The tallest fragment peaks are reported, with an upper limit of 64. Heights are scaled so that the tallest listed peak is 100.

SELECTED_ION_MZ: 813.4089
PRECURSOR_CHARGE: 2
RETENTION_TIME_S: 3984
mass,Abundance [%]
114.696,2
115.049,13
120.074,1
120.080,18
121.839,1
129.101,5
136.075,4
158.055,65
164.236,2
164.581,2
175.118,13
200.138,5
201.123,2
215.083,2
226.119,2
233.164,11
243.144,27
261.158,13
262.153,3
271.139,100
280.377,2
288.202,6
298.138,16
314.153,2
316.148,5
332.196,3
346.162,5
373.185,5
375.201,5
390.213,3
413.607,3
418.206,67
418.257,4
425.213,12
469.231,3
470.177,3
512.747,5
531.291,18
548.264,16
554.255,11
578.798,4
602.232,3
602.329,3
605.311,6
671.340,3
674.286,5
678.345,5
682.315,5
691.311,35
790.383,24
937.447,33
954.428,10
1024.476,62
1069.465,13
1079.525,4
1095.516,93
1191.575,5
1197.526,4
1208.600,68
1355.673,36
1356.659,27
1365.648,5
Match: (+43.01)-NIFLASFVHEYSR, probability 0.90
Formula: C75H108N20O21
Intensity explained: 81%
Cleavages seen: 12 of 12
From protein: Alpha-fetoprotein (AFP, P02771)
Residues: 348-360
Precursor neutral mass: 1624.803 Da
Assignments:
F immonium	120.080
Y immonium	136.075
b1	158.055
y1	175.118
internal IF-CO	233.164
a2	243.144
internal IF	261.158
y2	262.153
b2	271.139
internal FLA	332.196
a3	390.213
b3	418.206
y3	425.213
y7++	469.231
y8++	512.747
b4	531.291
y9++	548.264
y4	554.255
b5	602.329
b6-H2O	671.340
y5-NH3	674.286
y11++	678.345
y5	691.311
y6	790.383
y7	937.447
y8	1024.476
y9	1095.516
y10-NH3	1191.575
y10	1208.600
y11	1355.673

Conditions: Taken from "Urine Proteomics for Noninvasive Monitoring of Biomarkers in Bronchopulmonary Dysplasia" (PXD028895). This one is from Homo sapiens. Recorded for this sample: material: urine; time: within 72 hours of birth; extract: MStern Blotting tryptic digest. The proteins underwent trypsin digestion. Fragment spectra were generated by HCD and measured on Q Exactive.